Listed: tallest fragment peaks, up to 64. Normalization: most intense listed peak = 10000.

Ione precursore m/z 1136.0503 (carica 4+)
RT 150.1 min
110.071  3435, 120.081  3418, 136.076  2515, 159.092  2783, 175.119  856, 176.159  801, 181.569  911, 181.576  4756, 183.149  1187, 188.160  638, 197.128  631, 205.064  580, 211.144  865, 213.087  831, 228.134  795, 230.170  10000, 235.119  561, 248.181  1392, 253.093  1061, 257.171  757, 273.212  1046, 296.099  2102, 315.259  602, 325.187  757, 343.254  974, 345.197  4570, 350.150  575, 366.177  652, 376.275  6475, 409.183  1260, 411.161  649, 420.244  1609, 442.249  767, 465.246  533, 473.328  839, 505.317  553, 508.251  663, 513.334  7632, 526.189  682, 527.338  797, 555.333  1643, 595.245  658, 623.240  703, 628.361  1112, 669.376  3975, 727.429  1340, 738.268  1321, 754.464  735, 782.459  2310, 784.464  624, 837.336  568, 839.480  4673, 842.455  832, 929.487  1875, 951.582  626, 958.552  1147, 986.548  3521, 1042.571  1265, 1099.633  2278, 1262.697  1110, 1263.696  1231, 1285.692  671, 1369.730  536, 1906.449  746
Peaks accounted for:
376.275	y1 +K[TMT6plex]
513.334	y2 +H
257.171	y2++
628.361	y3 +D
727.429	y4 +V
842.455	y5 +D
929.487	y6 +S
465.246	y6++
1042.571	y7 +I
1285.692	y10 +GSV
345.197	b1 +[TMT6plex]-D
442.249	b2 +P
555.333	b3 +I
669.376	b4 +N
782.459	b5 +L
839.480	b6 +G
986.548	b7 +F
1099.633	b8 +L
1262.697	b9 +Y
527.338	a3
754.464	a5
958.552	a7
183.149	PI-CO internal
205.064	M[Oxidation]G internal
211.144	PI internal
213.087	PD internal
228.134	IN internal
253.093	HD internal
325.187	PIN internal
350.150	YW internal
409.183	GHDV internal
411.161	DTGH internal
623.240	PDDTGH internal
110.071	H immonium
120.081	F immonium
136.076	Y immonium
159.092	W immonium
230.170	cleaved tag
1263.696	b9 M+1
Peptide: [TMT6plex]-DPINLGFLYWEEPDDTGHDVGPDSPLM[Oxidation]GSVISDVDHK[TMT6plex]
P(correct): 0.90
Mods: a TMT 6/10/11-plex tag on the N-terminus, oxidation on M27 and a TMT 6/10/11-plex tag on K37; Theoretical neutral mass: 4540.1786 Da; Error: -1.4 ppm; Matched intensity: 77%; Bonds covered: 17 of 36; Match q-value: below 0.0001; Order not fixed by the main ion series: W10-M27, G28-V30

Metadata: The material is from Mus musculus. Conditions of this sample: strain: C57BL/6J background; material: hippocampus; time: postnatal day 20; extract: total proteome (phospho-enrichment flow-through), high-pH reversed-phase fraction; tmt mix: 5 control and 5 Ndr1/2 double knockout hippocampi; fraction: high-pH fraction 4. Cleavage enzyme: trypsin. Instrument: Orbitrap Eclipse, HCD.